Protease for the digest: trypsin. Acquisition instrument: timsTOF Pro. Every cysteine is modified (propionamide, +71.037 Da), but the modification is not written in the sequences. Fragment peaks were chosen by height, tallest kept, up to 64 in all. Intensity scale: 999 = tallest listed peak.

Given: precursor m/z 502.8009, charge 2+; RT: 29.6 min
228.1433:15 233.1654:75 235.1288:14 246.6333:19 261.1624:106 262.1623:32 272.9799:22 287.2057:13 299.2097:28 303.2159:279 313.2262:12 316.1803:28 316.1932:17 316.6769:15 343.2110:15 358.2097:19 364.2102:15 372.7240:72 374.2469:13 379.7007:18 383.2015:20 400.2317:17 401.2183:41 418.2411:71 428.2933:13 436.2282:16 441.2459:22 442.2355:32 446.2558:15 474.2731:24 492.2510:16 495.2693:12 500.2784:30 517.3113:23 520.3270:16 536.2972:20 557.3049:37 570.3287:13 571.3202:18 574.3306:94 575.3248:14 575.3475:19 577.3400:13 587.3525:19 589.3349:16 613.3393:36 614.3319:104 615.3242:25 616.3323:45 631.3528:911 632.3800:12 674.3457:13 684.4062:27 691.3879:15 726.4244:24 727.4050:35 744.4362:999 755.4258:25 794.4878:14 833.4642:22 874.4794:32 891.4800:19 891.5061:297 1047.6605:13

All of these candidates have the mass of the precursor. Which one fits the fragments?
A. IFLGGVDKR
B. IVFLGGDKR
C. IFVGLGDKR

The answer is A. Matches (b and y ions) = 13 for A, 5 for B and 8 for C.

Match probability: 0.99
Fragment matches:
233.1654  a2
261.1624  b2
303.2159  y2
316.1803  y6^2
364.2102  y7-NH3^2
372.7240  y7^2
374.2469  b3
400.2317  y3-H2O
401.2183  y3-NH3
418.2411  y3
446.2558  y8^2
500.2784  y4-NH3
517.3113  y4
557.3049  y5-NH3
574.3306  y5
587.3525  b6
613.3393  y6-H2O
614.3319  y6-NH3
631.3528  y6
726.4244  y7-H2O
727.4050  y7-NH3
744.4362  y7
874.4794  y8-NH3
891.5061  y8